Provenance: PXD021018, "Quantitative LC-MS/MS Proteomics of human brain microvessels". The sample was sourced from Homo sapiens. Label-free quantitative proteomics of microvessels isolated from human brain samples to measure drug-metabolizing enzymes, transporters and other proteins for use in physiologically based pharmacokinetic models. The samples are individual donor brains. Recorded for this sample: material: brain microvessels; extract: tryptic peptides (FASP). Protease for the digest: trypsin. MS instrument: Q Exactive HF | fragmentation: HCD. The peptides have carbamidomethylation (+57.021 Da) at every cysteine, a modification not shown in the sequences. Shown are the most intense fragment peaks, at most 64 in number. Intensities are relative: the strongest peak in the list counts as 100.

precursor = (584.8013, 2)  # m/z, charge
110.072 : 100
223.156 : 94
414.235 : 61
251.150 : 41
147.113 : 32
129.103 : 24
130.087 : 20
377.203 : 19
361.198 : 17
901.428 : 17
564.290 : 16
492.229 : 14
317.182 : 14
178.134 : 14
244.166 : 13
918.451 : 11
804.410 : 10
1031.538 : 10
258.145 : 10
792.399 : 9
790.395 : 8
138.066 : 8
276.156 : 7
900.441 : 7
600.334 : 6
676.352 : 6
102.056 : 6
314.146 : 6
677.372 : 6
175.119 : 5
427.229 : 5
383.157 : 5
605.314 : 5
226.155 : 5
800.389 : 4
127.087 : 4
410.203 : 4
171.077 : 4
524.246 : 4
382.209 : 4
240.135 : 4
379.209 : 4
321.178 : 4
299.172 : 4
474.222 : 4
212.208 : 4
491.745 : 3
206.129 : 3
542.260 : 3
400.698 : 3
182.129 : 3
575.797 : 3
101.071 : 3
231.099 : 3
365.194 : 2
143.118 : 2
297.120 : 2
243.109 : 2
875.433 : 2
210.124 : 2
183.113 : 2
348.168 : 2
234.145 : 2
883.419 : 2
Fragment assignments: [(147.113, "y(1)"), (276.156, "y(2)"), (377.203, "y(3)"), (492.229, "y(4)"), (605.314, "y(5)"), (676.352, "y(6)"), (790.395, "y(7)"), (918.451, "y(8)"), (1031.538, "y(9)"), (251.150, "b(2)"), (379.209, "b(3)"), (564.290, "b(5)"), (677.372, "b(6)"), (792.399, "b(7)"), (129.103, "y(1)-H2O"), (130.087, "y(1)-NH3"), (258.145, "y(2)-H2O"), (474.222, "y(4)-H2O"), (900.441, "y(8)-H2O"), (901.428, "y(8)-NH3"), (361.198, "b(3)-H2O"), (875.433, "b(8)-H2O"), (223.156, "a(2)"), (575.797, "parent-H2O^2"), (231.099, "internal TE"), (243.109, "internal QN"), (299.172, "internal NAI"), (314.146, "internal QNA"), (427.229, "internal IQNA"), (101.071, "imm Q"), (102.056, "imm E"), (110.072, "imm H")]
Hits: {"HIQNAIDTEK": 0.99}
PTMs: none
Calculated monoisotopic mass: 1167.5884 Da
Mass error: -0.3 ppm
Cleavages seen: 9 of 9
Species: Homo sapiens
Observed mass: 1167.588 Da